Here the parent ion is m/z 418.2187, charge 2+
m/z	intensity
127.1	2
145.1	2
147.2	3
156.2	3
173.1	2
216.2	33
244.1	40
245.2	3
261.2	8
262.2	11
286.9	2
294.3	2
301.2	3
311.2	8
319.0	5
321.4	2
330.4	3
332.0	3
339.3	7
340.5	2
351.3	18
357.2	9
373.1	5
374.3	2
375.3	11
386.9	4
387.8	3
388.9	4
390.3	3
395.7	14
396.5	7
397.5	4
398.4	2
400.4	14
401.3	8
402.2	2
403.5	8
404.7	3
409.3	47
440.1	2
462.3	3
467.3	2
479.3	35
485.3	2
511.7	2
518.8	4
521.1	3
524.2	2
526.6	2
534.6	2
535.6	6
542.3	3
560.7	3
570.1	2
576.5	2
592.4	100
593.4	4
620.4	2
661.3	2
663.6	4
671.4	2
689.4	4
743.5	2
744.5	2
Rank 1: [+57.0215]-DAIQGFK
Reliability: favoured, 75%
Alternatives: D[+57.0215]AIQGFK (outside chance, 15%)
Protein: Acetoin:2,6-dichlorophenolindophenol oxidoreductase subunit alpha (acoA, O31404)
Protein's organism: Bacillus subtilis
Precursor neutral mass: 834.423 Da
Matched peaks (best match): 147.2 [y1] | 294.3 [y2] | 351.3 [y3] | 479.3 [y4] | 592.4 [y5] | 173.1 [b1] | 244.1 [b2] | 357.2 [b3] | 485.3 [b4] | 542.3 [b5] | 689.4 [b6] | 339.3 [b3-H2O] | 467.3 [b4-H2O] | 524.2 [b5-H2O] | 671.4 [b6-H2O] | 145.1 [a1] | 216.2 [a2] | 409.3 [p-H2O++] | 593.4 [y5 M+1]

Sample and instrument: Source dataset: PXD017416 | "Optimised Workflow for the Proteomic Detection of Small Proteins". Source species: Bacillus subtilis subsp. subtilis str. 168. Experimental condition: strain: 168 trp+; material: cells; extract: Lys-C digest; method: LTQ Orbitrap Elite, CID. Precursors were fragmented using CID. Fragment masses are of low resolution, good to about 0.5 m/z.